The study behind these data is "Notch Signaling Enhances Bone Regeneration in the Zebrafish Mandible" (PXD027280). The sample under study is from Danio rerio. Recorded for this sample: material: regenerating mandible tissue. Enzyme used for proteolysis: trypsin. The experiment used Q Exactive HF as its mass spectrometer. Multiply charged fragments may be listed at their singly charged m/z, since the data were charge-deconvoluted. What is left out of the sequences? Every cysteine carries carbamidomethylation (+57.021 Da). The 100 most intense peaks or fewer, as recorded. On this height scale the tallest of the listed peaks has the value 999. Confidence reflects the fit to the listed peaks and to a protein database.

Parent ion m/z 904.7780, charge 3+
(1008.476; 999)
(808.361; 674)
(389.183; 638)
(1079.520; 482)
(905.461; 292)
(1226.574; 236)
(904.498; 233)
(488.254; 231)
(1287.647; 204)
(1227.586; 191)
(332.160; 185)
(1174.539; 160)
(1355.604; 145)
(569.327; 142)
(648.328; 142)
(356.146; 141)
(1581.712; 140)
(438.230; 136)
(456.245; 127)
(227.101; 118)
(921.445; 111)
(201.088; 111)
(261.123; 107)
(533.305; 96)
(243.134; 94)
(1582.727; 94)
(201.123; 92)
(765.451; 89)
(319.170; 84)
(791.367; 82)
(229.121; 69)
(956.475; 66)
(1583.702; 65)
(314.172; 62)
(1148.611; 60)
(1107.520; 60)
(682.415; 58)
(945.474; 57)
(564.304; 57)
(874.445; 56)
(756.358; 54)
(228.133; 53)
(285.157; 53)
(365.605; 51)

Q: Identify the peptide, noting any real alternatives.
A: EALAALLTYANPEEFASLCDTLGSR
Estimated confidence: 99%

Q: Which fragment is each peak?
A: 201.09 -> b2, 201.12 -> internal-SL, 227.10 -> internal-PE, 314.17 -> b3, 319.17 -> y3, 356.15 -> internal-PEE, 438.23 -> b5-H2O, 456.25 -> b5, 533.31 -> y5, 569.33 -> b6, 648.33 -> y6, 682.42 -> b7, 765.45 -> b8-H2O, 791.37 -> y14^2, 808.36 -> y7, 921.45 -> y8, 1008.48 -> y9, 1079.52 -> y10, 1226.57 -> y11, 1227.59 -> y11+i, 1355.60 -> y12, 1581.71 -> y14, 1582.73 -> y14+i

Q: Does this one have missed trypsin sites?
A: Missed cleavages: none.

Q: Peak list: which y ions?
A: y3, y5, y6, y7, y8, y9, y10, y11, y12 and y14.

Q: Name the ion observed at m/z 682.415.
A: The annotation at m/z 682.415 is b7, which stands for the first 7 residues (EALAALL), charge 1+.